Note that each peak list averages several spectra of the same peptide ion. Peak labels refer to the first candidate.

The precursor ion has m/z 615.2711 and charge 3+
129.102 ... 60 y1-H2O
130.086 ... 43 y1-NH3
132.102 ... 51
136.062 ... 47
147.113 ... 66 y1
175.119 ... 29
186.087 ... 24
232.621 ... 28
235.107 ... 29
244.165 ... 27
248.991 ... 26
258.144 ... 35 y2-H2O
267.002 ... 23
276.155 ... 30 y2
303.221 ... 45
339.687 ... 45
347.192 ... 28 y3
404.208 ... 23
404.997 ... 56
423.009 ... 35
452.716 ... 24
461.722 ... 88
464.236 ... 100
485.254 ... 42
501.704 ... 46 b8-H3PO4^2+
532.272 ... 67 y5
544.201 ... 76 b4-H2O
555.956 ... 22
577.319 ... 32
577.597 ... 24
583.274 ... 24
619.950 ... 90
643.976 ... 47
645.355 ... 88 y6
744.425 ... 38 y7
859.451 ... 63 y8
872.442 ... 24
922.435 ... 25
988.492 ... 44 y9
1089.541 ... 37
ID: SRTH(+79.97)LT(+79.97)EDVINAAEK (confidence 70%); or S(+79.97)RTH(+79.97)LTEDVINAAEK (confidence 20%)
Taxon: Escherichia coli

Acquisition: The sample derives from Escherichia coli. Fragmentation was done with HCD.